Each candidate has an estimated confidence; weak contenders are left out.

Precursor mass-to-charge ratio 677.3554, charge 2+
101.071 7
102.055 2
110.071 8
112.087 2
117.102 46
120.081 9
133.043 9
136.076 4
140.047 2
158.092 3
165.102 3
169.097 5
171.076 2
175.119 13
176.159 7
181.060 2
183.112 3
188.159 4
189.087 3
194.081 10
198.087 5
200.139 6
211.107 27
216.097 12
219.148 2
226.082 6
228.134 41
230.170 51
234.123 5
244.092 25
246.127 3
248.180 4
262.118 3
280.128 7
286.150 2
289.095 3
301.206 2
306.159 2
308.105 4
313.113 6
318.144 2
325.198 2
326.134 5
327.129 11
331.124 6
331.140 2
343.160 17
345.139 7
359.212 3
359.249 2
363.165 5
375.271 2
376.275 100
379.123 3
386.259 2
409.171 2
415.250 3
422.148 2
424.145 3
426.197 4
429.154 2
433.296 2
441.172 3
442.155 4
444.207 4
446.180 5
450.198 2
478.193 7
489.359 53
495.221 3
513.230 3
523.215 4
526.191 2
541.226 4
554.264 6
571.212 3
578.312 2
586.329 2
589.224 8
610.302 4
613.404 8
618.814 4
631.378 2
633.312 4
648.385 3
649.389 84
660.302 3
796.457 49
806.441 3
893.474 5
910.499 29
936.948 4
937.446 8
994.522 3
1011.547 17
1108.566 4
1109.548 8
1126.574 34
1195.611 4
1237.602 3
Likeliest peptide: VQDTNFC(cam)IK(tmt)
Confidence in the match: confident
Modified residues: carbamidomethylation on C7 and a TMT 6/10/11-plex tag on K9 | Molecular formula: C56[13C]4H97N14[15N]O18S | Calculated monoisotopic mass: 1352.6961 Da | Intensity explained: 72% | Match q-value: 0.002 | Source protein: Failed axon connections homolog (NEMVEDRAFT_v1g98829, A7RZI7) | Organism: Nematostella vectensis | Precursor neutral mass: 1352.696 Da
Labelled peaks: 101.071 [imm Q], 120.081 [imm F], 133.043 [imm C(cam)], 198.087 [internal-TN-H2O], 200.139 [a2+], 211.107 [b2-NH3+], 216.097 [internal-TN], 228.134 [b2+], 230.170 [intact tag], 234.123 [internal-NF-CO], 244.092 [internal-QD], 262.118 [internal-NF], 308.105 [internal-FC(cam)], 313.113 [internal-DTN-H2O], 326.134 [b3-NH3+], 327.129 [internal-QDT-H2O], 331.124 [internal-DTN], 343.160 [b3+], 345.139 [internal-QDT], 359.249 [y1-NH3+], 363.165 [internal-TNF], 376.275 [y1+], 422.148 [internal-NFC(cam)], 426.197 [b4-H2O+], 444.207 [b4+], 478.193 [internal-DTNF], 489.359 [y2+], 541.226 [b5-NH3+], 618.814 [y8-H2O++], 631.378 [y3-H2O+], 649.389 [y3+], 796.457 [y4+], 893.474 [y5-NH3+], 910.499 [y5+], 994.522 [y6-NH3+], 1011.547 [y6+], 1108.566 [y7-H2O+], 1109.548 [y7-NH3+], 1126.574 [y7+], 1237.602 [y8-NH3+]

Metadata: The material is from Nematostella vectensis. Conditions of this sample: material: decellularized mesoglea (extracellular matrix). The proteins were cleaved with trypsin. MS used: Q Exactive.